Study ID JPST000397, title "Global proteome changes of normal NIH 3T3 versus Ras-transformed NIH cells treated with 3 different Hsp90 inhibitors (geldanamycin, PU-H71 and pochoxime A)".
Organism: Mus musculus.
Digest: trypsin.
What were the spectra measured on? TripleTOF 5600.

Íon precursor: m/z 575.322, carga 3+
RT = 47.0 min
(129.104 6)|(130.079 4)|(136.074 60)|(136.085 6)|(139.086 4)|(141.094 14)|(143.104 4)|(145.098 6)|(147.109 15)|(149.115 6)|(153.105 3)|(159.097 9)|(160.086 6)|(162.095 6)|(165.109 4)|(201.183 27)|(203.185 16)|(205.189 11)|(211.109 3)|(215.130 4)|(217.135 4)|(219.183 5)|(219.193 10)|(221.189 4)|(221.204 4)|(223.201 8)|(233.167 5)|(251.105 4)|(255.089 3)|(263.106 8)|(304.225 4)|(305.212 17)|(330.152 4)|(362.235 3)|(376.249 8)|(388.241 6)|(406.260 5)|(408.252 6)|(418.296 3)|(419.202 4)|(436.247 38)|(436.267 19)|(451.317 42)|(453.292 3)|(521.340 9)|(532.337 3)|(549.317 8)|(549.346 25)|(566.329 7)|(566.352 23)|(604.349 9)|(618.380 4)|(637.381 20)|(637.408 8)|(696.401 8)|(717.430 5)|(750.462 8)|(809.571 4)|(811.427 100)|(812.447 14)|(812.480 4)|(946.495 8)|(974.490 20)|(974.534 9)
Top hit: (+304.21)-MLFDYLADK(+304.21) (confidence 99%)
Calculated mass: 1722.9476 Da
Share of listed intensity explained: 54%
Cleavages seen: 8 of 8
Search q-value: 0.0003
Measured neutral mass: 1722.944 Da
Stretches of unproven order: none
Peak assignments: y(1) +K(+304.21) = 451.32; y(2) +D = 566.35; y(3) +A = 637.38; y(4) +L = 750.46; b(1) +(+304.21)-M = 436.25; b(2) +L = 549.35; b(3) +F = 696.40; b(4) +D = 811.43; b(5) +Y = 974.49; y(2)-NH3 = 549.32; a(1) = 408.25; a(2) = 521.34; a(5) = 946.50; immonium Y = 136.07; cleaved tag = 305.21